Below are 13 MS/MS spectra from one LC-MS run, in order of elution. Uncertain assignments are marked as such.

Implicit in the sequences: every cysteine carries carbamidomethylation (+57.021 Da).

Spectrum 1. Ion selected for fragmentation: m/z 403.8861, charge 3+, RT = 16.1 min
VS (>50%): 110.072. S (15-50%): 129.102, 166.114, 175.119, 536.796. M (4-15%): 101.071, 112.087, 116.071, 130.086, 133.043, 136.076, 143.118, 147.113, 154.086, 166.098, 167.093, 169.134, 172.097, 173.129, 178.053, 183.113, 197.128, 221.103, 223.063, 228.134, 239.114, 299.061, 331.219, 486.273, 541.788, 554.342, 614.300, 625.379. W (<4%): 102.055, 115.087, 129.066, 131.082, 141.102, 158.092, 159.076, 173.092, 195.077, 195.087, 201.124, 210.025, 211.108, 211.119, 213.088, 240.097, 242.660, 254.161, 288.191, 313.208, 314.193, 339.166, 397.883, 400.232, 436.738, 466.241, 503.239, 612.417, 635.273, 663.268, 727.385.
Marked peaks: y1 +R = 175.119, y2 +R = 331.219, y2++ = 166.114, y7++ = 436.738, y8++ +V = 486.273, y9++ +T = 536.796, b2 +HT = 239.114, b4 +VQ = 466.241, y1-NH3 = 158.092, y2-H2O = 313.208, y2-NH3 = 314.193, y5-NH3 = 614.300, y6-NH3 = 727.385, b2-H2O = 221.103, a2 = 211.119, precursor-H2O+++ = 397.883, int TV-CO = 173.129, int TV-H2O = 183.113, int TV = 201.124, int VQ = 228.134, immonium Q = 101.071, immonium H = 110.072, immonium R-NH3 = 112.087
Hits:
  HTVQLGQDRR (95%)
Monoisotopic mass: 1208.6374 Da
Backbone bonds with an ion: 6 of 9

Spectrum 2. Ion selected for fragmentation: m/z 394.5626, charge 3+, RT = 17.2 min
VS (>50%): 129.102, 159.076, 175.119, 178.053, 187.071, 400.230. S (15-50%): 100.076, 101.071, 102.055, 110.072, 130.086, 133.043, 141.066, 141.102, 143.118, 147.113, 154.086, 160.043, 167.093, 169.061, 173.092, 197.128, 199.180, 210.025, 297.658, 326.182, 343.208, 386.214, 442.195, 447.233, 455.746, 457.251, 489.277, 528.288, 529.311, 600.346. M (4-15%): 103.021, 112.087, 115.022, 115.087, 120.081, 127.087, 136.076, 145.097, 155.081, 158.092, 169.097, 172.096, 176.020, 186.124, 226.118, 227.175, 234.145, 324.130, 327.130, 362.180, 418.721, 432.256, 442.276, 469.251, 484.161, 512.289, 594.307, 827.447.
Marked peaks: no assignments
Hits: unidentified

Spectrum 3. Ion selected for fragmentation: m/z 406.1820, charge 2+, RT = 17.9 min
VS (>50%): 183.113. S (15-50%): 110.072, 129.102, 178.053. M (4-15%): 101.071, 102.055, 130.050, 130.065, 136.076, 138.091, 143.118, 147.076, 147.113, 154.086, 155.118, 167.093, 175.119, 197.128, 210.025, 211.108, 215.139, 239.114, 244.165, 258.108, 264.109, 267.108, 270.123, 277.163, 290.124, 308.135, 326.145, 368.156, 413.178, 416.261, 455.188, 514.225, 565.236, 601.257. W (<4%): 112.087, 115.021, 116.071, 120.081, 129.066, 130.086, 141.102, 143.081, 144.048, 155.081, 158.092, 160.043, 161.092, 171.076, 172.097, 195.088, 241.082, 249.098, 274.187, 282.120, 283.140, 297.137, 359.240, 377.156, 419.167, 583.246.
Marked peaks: no assignments
Hits: none found

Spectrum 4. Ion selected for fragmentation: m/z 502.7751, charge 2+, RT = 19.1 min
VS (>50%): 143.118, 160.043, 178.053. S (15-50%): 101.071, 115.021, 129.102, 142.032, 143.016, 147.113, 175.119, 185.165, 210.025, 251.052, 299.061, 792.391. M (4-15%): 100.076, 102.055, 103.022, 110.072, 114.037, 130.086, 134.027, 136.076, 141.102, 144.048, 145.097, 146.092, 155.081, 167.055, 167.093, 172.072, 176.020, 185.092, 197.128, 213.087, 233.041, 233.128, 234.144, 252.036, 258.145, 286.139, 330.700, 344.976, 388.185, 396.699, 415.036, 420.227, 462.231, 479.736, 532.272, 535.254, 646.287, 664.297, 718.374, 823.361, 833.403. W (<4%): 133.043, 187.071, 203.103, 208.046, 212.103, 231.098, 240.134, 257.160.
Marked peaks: y1 +K = 147.113, y3 +CI = 420.227, y4 +D = 535.254, y5 +E = 664.297, y6 +K = 792.391, y6++ = 396.699, y1-H2O = 129.102, y1-NH3 = 130.086, y5-H2O = 646.287, y6-NH3++ = 388.185, a2 = 185.165, immonium E = 102.055, immonium C(cam) = 133.043
Hits:
  VIKEDCIK (90%)
Monoisotopic mass: 1003.5372 Da
Backbone bonds with an ion: 5 of 7

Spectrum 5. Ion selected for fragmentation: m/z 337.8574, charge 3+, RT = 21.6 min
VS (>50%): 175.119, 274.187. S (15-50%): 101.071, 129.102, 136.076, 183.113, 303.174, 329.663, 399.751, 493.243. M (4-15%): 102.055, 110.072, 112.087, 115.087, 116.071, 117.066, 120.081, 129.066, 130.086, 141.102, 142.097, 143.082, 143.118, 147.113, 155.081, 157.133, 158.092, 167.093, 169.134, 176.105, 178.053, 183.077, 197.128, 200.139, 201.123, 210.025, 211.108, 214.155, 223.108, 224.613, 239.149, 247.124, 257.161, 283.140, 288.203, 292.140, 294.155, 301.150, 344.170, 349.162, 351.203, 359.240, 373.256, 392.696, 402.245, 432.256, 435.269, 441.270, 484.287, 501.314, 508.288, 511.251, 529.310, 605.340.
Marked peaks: no assignments
Hits: unknown

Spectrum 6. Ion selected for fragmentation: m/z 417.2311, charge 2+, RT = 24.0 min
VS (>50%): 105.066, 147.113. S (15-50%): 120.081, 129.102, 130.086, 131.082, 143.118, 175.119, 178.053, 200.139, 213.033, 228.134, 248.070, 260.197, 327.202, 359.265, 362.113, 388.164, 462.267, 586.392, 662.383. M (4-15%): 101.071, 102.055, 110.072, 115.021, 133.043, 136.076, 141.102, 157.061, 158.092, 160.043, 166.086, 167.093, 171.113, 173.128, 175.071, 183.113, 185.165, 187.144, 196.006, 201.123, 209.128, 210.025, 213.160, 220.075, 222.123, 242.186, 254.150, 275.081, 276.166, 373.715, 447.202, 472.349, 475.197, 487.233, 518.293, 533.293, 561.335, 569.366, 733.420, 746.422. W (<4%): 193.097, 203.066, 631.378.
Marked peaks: y1 +K = 147.113, y2 +I = 260.197, y3 +V = 359.265, y4 +I = 472.349, y5 +N = 586.392, y6 +C = 746.422, y6++ = 373.715, b2 +SC = 248.070, b3 +N = 362.113, b4 +I = 475.197, y1-H2O = 129.102, y1-NH3 = 130.086, y2-H2O = 242.186, y5-NH3 = 569.366, a2 = 220.075, a4 = 447.202, int NIV = 327.202, int CNI = 388.164, int CNIV = 487.233, immonium C(cam) = 133.043
Hits:
  SCNIVIK (95%)
Monoisotopic mass: 832.4477 Da
Backbone bonds with an ion: 6 of 6

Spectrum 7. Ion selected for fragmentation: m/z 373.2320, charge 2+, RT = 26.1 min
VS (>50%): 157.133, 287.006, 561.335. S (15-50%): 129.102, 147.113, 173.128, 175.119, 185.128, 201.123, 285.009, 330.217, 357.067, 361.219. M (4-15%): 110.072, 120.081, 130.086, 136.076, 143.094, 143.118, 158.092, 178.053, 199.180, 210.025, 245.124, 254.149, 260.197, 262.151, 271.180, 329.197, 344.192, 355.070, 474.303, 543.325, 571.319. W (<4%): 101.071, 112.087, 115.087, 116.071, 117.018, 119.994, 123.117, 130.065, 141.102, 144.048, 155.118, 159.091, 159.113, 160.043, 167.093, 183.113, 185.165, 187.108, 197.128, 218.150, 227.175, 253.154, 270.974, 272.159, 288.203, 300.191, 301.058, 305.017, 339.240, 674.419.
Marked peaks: y1 +R = 175.119, y2 +S = 262.151, y3 +V = 361.219, y4 +I = 474.303, y5 +S = 561.335, y6 +L = 674.419, b2 +AL = 185.128, b3 +S = 272.159, y1-NH3 = 158.092, y2-NH3 = 245.124, y3-NH3 = 344.192, y5-H2O = 543.325, y6-NH3++ = 329.197, b3-H2O = 254.149, a2 = 157.133, int VS-CO = 159.113, int LS-CO = 173.128, int LS-H2O = 183.113, int VS = 187.108, int LS = 201.123, int SIV = 300.191, immonium R-NH3 = 112.087
Hits:
  ALSIVSR (95%)
Monoisotopic mass: 744.4494 Da
Backbone bonds with an ion: 6 of 6

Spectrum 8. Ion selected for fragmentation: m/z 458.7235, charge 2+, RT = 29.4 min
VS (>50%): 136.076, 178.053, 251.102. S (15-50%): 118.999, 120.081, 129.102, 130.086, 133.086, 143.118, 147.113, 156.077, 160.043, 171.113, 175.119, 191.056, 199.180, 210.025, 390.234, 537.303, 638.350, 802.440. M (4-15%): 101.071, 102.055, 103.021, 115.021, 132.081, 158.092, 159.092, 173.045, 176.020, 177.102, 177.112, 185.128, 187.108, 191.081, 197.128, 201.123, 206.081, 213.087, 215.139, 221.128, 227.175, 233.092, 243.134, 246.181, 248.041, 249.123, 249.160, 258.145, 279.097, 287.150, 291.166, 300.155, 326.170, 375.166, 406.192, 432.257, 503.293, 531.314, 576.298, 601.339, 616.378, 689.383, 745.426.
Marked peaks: y1 +K = 147.113, y2 +V = 246.181, y4 +GS = 390.234, y5 +F = 537.303, y6 +T = 638.350, b2 +DY = 279.097, y1-H2O = 129.102, y1-NH3 = 130.086, y4-NH3++ = 187.108, a2 = 251.102, immonium F = 120.081, immonium Y = 136.076
Hits:
  DYTFGSVK (85%)
Monoisotopic mass: 915.4338 Da
Backbone bonds with an ion: 5 of 7

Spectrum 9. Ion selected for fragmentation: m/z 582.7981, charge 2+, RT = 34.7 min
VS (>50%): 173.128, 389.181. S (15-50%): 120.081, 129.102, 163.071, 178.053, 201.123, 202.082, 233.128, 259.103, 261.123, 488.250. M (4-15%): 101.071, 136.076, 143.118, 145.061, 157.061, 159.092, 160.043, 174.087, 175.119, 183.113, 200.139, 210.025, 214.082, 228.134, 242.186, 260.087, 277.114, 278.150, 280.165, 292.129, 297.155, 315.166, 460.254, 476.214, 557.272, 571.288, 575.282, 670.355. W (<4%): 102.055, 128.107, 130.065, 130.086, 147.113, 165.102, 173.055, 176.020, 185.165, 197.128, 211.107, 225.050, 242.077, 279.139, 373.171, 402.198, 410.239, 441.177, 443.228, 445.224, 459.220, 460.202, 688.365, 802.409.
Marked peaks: no assignments
Hits: unidentified

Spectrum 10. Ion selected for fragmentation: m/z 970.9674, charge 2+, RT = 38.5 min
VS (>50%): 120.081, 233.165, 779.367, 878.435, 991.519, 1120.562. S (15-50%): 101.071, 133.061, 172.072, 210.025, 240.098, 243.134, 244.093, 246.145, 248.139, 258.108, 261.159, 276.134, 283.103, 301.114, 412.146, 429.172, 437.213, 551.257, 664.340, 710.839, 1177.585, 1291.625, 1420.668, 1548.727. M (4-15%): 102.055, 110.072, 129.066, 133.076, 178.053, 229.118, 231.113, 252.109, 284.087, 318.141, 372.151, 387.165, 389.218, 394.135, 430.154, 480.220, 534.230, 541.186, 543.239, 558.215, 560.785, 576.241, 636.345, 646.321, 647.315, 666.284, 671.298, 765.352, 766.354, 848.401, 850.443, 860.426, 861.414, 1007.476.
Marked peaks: no assignments
Hits: no peptide assigned

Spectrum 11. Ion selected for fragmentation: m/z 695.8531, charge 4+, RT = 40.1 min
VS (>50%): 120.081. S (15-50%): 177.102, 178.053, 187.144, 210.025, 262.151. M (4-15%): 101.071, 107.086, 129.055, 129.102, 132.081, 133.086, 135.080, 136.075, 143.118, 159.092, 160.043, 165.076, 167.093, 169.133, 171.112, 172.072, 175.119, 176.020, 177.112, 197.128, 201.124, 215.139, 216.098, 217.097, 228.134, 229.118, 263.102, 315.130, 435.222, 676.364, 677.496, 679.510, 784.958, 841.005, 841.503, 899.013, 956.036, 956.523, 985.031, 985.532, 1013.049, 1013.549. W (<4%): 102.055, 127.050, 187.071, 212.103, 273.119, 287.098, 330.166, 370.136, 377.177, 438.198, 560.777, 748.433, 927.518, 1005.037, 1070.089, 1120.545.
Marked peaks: no assignments
Hits: no confident match

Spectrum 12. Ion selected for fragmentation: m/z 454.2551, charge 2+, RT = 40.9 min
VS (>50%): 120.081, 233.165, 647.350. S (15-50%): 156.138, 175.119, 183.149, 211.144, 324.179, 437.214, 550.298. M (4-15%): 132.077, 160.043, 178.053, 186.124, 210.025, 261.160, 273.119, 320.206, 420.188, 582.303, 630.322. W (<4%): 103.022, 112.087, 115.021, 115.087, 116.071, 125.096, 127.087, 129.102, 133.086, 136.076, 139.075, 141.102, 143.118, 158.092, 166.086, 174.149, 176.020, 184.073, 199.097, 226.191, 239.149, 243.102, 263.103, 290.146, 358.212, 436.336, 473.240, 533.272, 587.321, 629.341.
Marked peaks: no assignments
Hits: none found

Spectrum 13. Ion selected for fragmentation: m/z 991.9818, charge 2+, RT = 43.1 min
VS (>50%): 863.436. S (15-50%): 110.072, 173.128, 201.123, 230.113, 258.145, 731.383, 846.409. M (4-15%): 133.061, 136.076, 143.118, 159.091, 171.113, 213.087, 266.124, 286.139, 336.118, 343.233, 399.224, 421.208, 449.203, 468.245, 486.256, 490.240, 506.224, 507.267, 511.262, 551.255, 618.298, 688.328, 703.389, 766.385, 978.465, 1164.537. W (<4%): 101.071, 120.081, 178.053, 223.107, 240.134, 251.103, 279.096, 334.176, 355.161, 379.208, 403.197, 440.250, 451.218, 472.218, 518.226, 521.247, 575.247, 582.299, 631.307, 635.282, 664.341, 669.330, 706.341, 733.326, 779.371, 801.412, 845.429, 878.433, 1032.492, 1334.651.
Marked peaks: no assignments
Hits: no peptide assigned

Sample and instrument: Taxon: Macrostomum lignano. Experimental condition: strain: DV1; material: adhesive footprints. The proteins had been digested by trypsin. Fragment spectra were generated by HCD and measured on Q Exactive.